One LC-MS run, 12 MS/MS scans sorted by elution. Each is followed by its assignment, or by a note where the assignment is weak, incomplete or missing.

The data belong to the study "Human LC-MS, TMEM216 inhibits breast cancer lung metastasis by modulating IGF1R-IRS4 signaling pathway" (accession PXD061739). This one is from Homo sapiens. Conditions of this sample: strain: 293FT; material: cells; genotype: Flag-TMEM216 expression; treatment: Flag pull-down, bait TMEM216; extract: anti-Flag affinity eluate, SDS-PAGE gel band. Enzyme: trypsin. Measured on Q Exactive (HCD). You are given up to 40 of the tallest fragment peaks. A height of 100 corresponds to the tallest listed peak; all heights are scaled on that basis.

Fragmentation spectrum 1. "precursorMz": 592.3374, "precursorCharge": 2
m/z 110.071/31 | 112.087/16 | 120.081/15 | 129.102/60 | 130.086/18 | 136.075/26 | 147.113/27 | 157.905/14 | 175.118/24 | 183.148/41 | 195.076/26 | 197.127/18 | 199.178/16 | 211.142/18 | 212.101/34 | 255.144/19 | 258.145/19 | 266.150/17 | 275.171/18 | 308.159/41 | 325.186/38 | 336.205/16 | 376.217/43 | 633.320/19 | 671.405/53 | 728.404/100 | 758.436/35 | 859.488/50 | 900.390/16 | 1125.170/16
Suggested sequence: NPITSPVVTQK
Est. probability: 0.99
Peaks accounted for: 129.10 y1-H2O, 130.09 y1-NH3, 147.11 y1, 183.15 int(PI-CO), 195.08 b2-NH3, 197.13 int(PV), 211.14 int(PI), 212.10 b2, 258.15 y2-NH3, 275.17 y2, 308.16 b3-NH3, 325.19 b3, 336.21 y6 2+, 376.22 y3, 671.41 y6, 758.44 y7, 859.49 y8

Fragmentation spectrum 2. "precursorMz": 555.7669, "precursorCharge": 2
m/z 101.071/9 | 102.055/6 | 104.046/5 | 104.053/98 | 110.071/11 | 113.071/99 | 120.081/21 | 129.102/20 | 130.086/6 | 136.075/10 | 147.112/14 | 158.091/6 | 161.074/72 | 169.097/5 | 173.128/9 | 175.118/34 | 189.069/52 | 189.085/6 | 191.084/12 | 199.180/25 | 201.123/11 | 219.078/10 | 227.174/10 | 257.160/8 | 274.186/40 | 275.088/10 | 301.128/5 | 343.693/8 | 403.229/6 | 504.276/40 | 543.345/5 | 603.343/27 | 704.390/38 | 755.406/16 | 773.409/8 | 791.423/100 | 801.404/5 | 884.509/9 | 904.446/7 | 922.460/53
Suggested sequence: GMMSTVTEVR
Est. probability: 0.99
Peaks accounted for: 102.06 immonium E, 104.05 immonium M, 158.09 y1-NH3, 161.07 a2, 173.13 int(TV-CO), 175.12 y1, 189.07 b2, 189.09 int(ST), 191.08 int(MS-CO), 201.12 int(TV), 219.08 int(MS), 257.16 y2-NH3, 274.19 y2, 343.69 y6-H2O 2+, 403.23 y3, 504.28 y4, 603.34 y5, 704.39 y6, 773.41 y7-H2O, 791.42 y7, 904.45 y8-H2O, 922.46 y8

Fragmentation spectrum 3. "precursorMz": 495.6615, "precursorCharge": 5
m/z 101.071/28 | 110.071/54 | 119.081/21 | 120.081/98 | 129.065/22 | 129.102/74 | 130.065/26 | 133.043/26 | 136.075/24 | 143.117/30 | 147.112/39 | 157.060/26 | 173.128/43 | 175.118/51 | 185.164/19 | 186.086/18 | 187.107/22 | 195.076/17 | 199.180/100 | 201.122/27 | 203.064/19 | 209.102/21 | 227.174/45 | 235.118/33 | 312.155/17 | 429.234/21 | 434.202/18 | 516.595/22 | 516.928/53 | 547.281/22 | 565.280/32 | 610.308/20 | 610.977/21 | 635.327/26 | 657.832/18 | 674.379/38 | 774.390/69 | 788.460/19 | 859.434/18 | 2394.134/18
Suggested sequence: ILSDVTQGLPHAHSAC(+57.02)LEELKR
Est. probability: 0.90
Peaks accounted for: 101.07 immonium Q, 110.07 immonium H, 133.04 immonium C(cam), 175.12 y1, 199.18 a2, 227.17 b2, 429.23 b4, 516.60 y13 3+, 674.38 y5, 774.39 y13 2+, 859.43 y15 2+

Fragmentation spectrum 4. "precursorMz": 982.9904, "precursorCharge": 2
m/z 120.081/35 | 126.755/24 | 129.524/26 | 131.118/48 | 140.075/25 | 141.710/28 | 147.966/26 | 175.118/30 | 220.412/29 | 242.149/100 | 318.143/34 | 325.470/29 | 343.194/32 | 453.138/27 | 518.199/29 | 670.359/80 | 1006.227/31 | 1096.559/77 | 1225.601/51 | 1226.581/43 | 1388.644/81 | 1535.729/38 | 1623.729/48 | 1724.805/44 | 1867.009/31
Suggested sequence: IQTSFYELPTDSHASLR
Est. probability: 0.90
Peaks accounted for: 120.08 immonium F, 175.12 y1, 242.15 b2, 343.19 b3, 670.36 y6, 1096.56 y10, 1225.60 y11, 1388.64 y12, 1535.73 y13

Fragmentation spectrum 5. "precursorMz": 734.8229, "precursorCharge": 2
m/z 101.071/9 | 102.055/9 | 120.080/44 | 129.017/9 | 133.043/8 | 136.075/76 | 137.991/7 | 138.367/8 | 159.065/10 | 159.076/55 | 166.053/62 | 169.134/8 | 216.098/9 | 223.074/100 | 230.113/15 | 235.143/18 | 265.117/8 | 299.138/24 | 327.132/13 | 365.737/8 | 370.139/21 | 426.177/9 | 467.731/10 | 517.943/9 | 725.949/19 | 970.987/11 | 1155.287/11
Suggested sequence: YYTQAGGTLGSFGM(+15.99)
Est. probability: 0.90
Peaks accounted for: 101.07 immonium Q, 102.06 y1-CH4SO, 120.08 immonium F, 136.08 immonium Y, 159.08 y2-CH4SO, 166.05 y1, 216.10 int(GGT), 223.07 y2, 230.11 int(TQ), 265.12 int(YT), 299.14 a2, 327.13 b2, 370.14 y3

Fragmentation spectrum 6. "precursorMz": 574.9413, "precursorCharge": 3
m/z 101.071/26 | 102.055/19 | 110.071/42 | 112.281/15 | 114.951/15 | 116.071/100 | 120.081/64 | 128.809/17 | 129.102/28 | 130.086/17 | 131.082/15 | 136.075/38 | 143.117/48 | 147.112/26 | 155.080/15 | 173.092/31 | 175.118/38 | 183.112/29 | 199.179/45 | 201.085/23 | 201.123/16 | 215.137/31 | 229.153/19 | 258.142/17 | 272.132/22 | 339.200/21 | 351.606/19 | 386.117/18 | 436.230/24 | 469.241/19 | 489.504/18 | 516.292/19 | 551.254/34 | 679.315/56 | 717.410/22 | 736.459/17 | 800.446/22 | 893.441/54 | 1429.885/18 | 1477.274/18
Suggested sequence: EALENC(+57.02)ITLQDFNR
Est. probability: 0.90
Peaks accounted for: 101.07 immonium Q, 102.06 a1, 120.08 immonium F, 173.09 a2, 175.12 y1, 201.09 b2, 272.13 y2-NH3, 436.23 y3, 551.25 y4, 679.32 y5, 893.44 y7

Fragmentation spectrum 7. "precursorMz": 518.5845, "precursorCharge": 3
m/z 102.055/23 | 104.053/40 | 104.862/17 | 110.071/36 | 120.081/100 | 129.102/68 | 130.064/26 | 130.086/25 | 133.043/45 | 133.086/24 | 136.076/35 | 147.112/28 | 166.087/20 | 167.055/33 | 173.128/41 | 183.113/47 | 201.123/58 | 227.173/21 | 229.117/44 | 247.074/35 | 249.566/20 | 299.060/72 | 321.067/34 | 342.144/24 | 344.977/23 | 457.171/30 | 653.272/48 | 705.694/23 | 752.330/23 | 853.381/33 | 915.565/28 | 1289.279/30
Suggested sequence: EVMDLITVC(+57.02)C(+57.02)VSK
Est. probability: 0.90
Peaks accounted for: 102.06 a1, 104.05 immonium M, 129.10 y1-H2O, 130.09 y1-NH3, 133.04 immonium C(cam), 147.11 y1, 201.12 a2, 229.12 b2, 342.14 b3-H2O, 457.17 b4-H2O, 653.27 y5, 752.33 y6, 853.38 y7

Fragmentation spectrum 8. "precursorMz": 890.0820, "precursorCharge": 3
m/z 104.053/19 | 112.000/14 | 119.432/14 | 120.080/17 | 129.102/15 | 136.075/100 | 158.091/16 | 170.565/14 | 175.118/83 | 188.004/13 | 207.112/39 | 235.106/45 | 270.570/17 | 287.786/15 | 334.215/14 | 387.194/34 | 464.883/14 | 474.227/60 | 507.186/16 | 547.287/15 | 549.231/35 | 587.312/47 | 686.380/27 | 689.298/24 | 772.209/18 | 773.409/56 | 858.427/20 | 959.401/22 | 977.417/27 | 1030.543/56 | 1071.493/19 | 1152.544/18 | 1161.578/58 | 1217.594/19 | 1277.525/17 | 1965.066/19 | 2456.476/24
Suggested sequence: MTTQSPLNQSSM(+15.99)NAMGSLSVLSPDR
Est. probability: 0.85
Peaks accounted for: 104.05 immonium M, 158.09 y1-NH3, 175.12 y1, 387.19 y3, 474.23 y4, 549.23 b5, 587.31 y5, 686.38 y6, 773.41 y7, 1030.54 y10, 1161.58 y11

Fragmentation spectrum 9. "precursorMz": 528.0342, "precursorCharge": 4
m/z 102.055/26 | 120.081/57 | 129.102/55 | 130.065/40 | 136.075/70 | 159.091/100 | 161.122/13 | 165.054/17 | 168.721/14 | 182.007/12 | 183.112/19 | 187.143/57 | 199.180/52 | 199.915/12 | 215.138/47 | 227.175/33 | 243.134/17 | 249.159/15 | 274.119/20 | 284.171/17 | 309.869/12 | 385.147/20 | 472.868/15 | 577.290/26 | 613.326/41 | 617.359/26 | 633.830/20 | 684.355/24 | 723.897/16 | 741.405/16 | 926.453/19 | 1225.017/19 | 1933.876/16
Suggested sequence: LLESWLTLVQDDKHFHK
Est. probability: 0.90
Peaks accounted for: 102.06 immonium E, 120.08 immonium F, 129.10 y1-H2O, 159.09 immonium W, 199.18 a2, 227.18 b2, 284.17 y2, 577.29 y9 2+, 633.83 y10 2+, 684.36 y11 2+, 926.45 y7

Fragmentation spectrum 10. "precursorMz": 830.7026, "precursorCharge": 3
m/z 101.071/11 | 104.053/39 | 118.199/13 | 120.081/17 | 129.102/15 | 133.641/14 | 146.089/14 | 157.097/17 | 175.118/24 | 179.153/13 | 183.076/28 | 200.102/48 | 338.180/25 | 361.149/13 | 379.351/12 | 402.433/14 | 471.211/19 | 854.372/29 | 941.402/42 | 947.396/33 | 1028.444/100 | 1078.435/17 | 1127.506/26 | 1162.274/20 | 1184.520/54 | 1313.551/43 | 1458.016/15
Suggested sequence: AQETMDSLAMVEGVSSC(+57.02)QDLYR
Est. probability: 0.90
Peaks accounted for: 101.07 immonium Q, 104.05 immonium M, 129.10 int(GV-CO), 157.10 int(GV), 175.12 y1, 183.08 b2-NH3, 200.10 b2, 338.18 y2, 471.21 y7 2+, 854.37 y6, 941.40 y7, 947.40 b9, 1028.44 y8, 1078.44 b10, 1127.51 y9, 1184.52 y10, 1313.55 y11

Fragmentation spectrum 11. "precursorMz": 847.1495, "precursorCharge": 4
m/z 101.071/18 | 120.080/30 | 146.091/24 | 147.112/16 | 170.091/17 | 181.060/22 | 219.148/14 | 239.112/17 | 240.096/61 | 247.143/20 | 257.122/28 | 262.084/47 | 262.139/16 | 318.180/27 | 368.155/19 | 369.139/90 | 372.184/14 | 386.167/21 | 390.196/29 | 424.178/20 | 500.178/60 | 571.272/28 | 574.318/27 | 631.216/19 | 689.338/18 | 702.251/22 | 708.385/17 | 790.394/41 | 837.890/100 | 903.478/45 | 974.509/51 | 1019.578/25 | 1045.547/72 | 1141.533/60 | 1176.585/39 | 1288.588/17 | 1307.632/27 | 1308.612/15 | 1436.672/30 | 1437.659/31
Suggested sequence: NM(+15.99)VTQYWPDREPPPGEAIFPFNIHENDR
Est. probability: 0.60
Peaks accounted for: 101.07 immonium Q, 120.08 immonium F, 262.08 b2, 571.27 y9 2+, 1141.53 y9, 1288.59 y10, 1308.61 y22-NH3 2+

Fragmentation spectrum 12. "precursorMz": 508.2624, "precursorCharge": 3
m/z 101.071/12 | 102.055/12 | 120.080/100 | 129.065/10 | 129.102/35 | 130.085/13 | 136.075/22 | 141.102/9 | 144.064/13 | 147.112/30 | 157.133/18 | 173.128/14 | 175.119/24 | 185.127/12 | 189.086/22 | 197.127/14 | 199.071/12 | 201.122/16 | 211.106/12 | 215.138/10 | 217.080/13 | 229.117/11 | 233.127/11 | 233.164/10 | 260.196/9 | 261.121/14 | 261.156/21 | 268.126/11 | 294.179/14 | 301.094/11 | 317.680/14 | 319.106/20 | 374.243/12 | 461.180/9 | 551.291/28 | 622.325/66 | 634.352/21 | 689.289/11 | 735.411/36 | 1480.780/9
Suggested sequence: C(+57.02)SAAALDVLANVYR
Est. probability: 0.99
Peaks accounted for: 136.08 immonium Y, 175.12 y1, 301.09 b3-H2O, 319.11 b3, 461.18 b5, 551.29 y4, 622.33 y5, 689.29 b7, 735.41 y6